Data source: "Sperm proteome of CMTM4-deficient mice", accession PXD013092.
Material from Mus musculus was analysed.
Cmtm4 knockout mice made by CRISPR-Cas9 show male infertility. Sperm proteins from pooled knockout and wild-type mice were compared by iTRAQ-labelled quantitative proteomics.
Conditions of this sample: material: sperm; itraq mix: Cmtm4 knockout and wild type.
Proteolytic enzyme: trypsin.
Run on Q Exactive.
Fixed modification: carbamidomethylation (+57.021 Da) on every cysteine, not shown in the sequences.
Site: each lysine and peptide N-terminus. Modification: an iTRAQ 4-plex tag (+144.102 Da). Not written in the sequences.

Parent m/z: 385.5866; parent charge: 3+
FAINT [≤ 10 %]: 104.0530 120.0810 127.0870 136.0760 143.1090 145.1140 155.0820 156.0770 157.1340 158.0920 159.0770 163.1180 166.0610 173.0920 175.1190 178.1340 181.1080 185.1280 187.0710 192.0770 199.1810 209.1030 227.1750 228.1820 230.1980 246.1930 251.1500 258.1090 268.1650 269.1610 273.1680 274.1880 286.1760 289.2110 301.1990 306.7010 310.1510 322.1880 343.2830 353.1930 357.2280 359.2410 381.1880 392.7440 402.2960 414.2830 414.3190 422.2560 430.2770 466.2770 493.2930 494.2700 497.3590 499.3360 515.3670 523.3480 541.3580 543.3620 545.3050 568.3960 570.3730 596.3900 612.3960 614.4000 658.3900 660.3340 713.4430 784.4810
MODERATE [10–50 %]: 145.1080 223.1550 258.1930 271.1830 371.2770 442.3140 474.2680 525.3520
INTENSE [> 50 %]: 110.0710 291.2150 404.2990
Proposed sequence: IIATAHIK
Probability correct: 99%
Runners-up: none close
Modified residues: only the fixed ones | Calculated monoisotopic mass: 1153.7427 Da | Backbone bonds with an ion: 7 of 7 | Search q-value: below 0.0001 | Protein's organism: Mus musculus
Annotated peaks: 291.2150 y1 | 110.0710 immonium H | 404.2990 y2 | 525.3520 b4-H2O | 258.1930 b1 | 442.3140 b3 | 145.1080 tag ion | 371.2770 b2 | 271.1830 y3^2 | 223.1550 internal HI-CO | 230.1980 a1 | 541.3580 y3 | 596.3900 b5-H2O | 543.3620 b4 | 209.1030 internal AH | 251.1500 internal HI | 612.3960 y4 | 614.4000 b5 | 381.1880 internal ATAH | 414.3190 a3 | 784.4810 y6 | 185.1280 internal IA | 310.1510 internal TAH | 343.2830 a2 | 181.1080 internal AH-CO | 306.7010 y4^2 | 157.1340 internal IA-CO | 713.4430 y5 | 274.1880 y1-NH3 | 392.7440 y6^2 | 523.3480 y3-H2O | 268.1650 internal IAT-H2O | 322.1880 internal AHI | 155.0820 internal AT-H2O | 173.0920 internal AT | 357.2280 y5^2 | 286.1760 internal IAT | 515.3670 a4